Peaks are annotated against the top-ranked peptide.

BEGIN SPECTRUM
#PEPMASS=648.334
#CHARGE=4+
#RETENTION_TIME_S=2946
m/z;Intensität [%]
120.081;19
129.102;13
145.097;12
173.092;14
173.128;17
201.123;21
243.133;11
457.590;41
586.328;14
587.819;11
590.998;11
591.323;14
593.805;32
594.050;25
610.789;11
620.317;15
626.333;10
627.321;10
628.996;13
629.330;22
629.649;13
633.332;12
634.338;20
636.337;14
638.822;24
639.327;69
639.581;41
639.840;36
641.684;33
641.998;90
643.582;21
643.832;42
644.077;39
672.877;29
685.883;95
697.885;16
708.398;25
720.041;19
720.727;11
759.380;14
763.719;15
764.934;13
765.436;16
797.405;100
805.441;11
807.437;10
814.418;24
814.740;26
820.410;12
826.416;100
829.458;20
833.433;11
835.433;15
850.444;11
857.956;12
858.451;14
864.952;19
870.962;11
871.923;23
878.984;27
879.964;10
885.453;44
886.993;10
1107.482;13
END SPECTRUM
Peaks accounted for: imm(F) = 120.081 | a2 = 173.128 | b2 = 201.123 | y11 3+ = 457.590 | y9 2+ = 587.819 | b11 2+ = 610.789 | precursor-H2O 4+ = 643.832 | precursor-NH3 4+ = 644.077 | y11 2+ = 685.883 | y18 3+ = 720.041 | y19 3+ = 763.719 | y6 = 765.436 | y20 3+ = 797.405 | y21 3+ = 826.416 | b10 = 1107.482
Sequence: ISTMTSHDYALPVFVYTRLGYR
Confidence: 90%
Modified residues: none | Formula: C119H180N30O33S | Bonds covered: 8 of 21 | Measured neutral mass: 2589.307 Da

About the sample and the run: Experimental condition: run type: standard. MS2 fragmentation method: HCD. These are synthetic peptides, not a digest.